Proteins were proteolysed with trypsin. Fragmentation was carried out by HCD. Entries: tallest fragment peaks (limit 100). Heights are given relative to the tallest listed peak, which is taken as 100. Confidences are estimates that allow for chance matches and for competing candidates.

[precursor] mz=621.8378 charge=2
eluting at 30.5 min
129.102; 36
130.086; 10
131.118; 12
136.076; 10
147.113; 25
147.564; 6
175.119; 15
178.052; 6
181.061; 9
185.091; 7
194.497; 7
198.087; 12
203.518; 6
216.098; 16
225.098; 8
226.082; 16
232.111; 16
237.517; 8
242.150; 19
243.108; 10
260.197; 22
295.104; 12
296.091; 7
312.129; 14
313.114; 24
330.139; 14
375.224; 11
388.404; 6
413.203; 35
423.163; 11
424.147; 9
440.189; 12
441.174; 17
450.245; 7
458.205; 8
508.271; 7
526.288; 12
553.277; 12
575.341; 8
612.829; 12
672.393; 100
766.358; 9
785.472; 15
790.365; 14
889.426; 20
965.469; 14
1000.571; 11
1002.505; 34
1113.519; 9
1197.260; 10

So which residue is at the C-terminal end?
K, lysine.

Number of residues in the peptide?
A total of 11 residues.

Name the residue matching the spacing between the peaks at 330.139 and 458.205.
The peaks are 128.066 apart, matching glutamine (Q) with residue mass 128.059.

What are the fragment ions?
129.102 (y1-H2O), 130.086 (y1-NH3), 147.113 (y1), 185.091 (int PS), 198.087 (int SQ-H2O), 216.098 (int SQ), 225.098 (b2-H2O), 226.082 (b2-NH3), 242.150 (int QI), 243.108 (b2), 260.197 (y2), 312.129 (b3-H2O), 313.114 (b3-NH3), 330.139 (b3), 375.224 (y3), 413.203 (int PSLD), 440.189 (b4-H2O), 441.174 (b4-NH3), 458.205 (b4), 526.288 (int PSLDL), 553.277 (b5-H2O), 575.341 (y5), 612.829 (parent-H2O^2), 672.393 (y6), 785.472 (y7), 965.469 (b9-H2O), 1000.571 (y9)

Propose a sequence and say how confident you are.
QNSQIPSLDLK [very strong]

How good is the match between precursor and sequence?
Since the calculated m/z is 621.8381, the error works out to -0.4 ppm.

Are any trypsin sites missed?
Zero.

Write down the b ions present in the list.
b2, b3 and b4.